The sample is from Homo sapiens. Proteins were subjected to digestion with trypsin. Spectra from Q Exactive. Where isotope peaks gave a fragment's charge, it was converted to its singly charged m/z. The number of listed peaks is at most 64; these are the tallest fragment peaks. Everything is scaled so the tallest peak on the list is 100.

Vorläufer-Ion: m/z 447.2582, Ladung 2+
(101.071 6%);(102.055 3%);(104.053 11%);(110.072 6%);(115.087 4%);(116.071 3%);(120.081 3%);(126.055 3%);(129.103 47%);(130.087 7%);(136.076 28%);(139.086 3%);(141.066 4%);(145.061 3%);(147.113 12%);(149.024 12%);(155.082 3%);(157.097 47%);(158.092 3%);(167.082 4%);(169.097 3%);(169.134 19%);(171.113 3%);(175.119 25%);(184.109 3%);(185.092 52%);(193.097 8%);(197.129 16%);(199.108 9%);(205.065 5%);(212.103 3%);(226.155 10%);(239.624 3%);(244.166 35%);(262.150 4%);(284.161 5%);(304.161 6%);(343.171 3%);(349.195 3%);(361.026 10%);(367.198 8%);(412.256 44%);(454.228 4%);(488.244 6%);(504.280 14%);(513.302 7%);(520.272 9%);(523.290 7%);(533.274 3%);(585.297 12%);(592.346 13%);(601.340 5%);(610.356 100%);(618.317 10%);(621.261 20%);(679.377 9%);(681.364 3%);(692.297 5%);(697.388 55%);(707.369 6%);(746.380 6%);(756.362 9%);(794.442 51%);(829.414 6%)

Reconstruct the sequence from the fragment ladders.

Precursor: m/z 447.2582; charge: 2+; neutral mass: 892.502 Da.

The y series is read from the C-terminus and starts from water plus a proton (19.018):
y1 147.113: +128.095 = K
y2 244.166: +97.053 = P
y4 412.256: +168.090 = a gap that could be A + P
y5 513.302: +101.046 = T
y6 610.356: +97.054 = P
y7 697.388: +87.032 = S
y8 794.442: +97.054 = P
From the final y ion to the full peptide (MH+): 99.07 = V

In the b series, reading runs from the N-terminus and begins at a proton (1.007):
b2 197.129: +196.122 = a gap that could be P + V
b3 284.161: +87.032 = S

What the steps support is VPSPT{168.090}PK; they leave the rest open.

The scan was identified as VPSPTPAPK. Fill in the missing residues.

The gap of 168.090 is PA, calculated 168.090.
Calculated mass 892.502 Da; observed 892.502 Da.

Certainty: 99%
Ion assignments:
610.36  y6
697.39  y7
185.09  int. PS
794.44  y8
129.10  y1-H2O
157.10  int. PS-CO
412.26  y4
244.17  y2
169.13  a2
197.13  b2
592.35  y6-H2O
147.11  y1
226.16  y2-H2O
199.11  int. PT
679.38  y7-H2O
367.20  int. PTPA
130.09  y1-NH3
513.30  y5
284.16  b3
167.08  int. PS-H2O
169.10  int. PA
171.11  int. PT-CO
349.20  y7++